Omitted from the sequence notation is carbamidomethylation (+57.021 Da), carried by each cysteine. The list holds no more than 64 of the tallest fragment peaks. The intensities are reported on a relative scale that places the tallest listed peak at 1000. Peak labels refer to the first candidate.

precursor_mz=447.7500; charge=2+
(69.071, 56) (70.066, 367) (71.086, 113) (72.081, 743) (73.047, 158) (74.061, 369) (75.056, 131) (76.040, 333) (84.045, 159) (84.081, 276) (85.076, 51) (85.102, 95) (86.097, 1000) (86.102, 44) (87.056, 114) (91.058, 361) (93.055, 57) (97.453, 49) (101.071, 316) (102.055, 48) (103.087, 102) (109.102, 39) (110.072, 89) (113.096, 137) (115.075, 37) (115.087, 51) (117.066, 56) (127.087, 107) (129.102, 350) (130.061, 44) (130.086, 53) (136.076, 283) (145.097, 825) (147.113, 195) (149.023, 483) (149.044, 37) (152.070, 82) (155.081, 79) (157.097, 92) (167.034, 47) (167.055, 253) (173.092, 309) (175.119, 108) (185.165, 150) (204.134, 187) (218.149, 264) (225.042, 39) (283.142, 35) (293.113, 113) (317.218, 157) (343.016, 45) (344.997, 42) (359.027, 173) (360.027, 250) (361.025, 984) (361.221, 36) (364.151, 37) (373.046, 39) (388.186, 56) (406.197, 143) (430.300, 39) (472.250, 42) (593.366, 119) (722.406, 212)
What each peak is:
147.113: y1+
218.149: y2+
317.218: y3+
430.300: y4+
593.366: y5+
722.406: y6+
173.092: b2+
129.102: y1-H2O+
130.086: y1-NH3+
155.081: b2-H2O+
74.061: a1+
145.097: a2+
364.151: internal-AEY
388.186: internal-EYL-H2O
406.197: internal-EYL
72.081: V immonium
84.045: E-H2O immonium
84.081: K-NH3 immonium
86.097: L/I immonium
102.055: E immonium
136.076: Y immonium
Proposed peptides:
#1 TAEYLVAK: 99%
Modifications: none
Chemical formula: C41H67N9O13
Backbone bonds with an ion: 6 of 7
Precursor neutral mass: 893.485 Da
Residues the ladder does not order: T1-A2

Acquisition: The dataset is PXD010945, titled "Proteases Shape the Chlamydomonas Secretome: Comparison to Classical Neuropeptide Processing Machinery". Sampled organism(s): Chlamydomonas reinhardtii. Experimental condition: material: soluble secretome of mating gametes; extract: SDS-PAGE gel slice, tryptic digest. The enzyme used for digestion was trypsin. Spectrometer: Orbitrap Fusion.